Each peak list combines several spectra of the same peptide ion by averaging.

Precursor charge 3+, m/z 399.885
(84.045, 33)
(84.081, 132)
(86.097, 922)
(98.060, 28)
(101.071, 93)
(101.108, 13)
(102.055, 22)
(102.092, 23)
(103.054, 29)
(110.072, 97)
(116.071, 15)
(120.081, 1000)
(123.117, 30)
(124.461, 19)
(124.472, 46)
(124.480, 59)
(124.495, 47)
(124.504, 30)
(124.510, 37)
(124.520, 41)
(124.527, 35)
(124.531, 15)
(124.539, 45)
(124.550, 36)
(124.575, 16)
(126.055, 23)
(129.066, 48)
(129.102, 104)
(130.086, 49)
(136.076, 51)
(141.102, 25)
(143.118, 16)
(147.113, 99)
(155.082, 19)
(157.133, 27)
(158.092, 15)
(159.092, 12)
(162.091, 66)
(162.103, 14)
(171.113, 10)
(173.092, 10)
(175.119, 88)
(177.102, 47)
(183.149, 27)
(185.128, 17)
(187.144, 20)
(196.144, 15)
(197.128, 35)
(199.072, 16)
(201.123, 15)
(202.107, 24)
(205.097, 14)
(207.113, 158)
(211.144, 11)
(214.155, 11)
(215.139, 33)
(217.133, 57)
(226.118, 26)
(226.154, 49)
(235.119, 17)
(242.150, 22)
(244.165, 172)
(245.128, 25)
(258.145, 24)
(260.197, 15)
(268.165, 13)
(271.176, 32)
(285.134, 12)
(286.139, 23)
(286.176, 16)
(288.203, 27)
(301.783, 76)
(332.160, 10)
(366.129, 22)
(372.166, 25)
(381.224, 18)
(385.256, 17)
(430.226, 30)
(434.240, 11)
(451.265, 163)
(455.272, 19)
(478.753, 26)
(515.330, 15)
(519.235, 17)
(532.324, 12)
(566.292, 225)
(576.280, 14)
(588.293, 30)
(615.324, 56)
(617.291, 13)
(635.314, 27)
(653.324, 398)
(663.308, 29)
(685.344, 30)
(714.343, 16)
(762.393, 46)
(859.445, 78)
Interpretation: GAIPPFSFHPK
Probability correct: 0.99
Other candidates: none
Species: Escherichia coli; Order not shown by the fragments: G1-A2, S7-F8
Peak annotations:
84.081  immonium K-NH3
86.097  immonium L/I
101.071  a2
101.108  immonium K
110.072  immonium H
120.081  immonium F
129.066  b2
129.102  y1-H2O
130.086  y1-NH3
147.113  y1
157.133  internal AI-CO
183.149  internal IP-CO
185.128  internal AI
211.144  internal IP
214.155  a3
217.133  internal PF-CO
226.154  y2-H2O
235.119  internal HP
242.150  b3
244.165  y2
245.128  internal PF
285.134  internal FH
332.160  internal PFS
372.166  internal SFH
381.224  y3
430.226  y7^2+
455.272  internal IPPF
478.753  y8^2+
519.235  internal FSFH
576.280  internal PPFSF
615.324  y5
762.393  y6
859.445  y7

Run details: Species of origin: Escherichia coli. The experiment used HCD for fragmentation.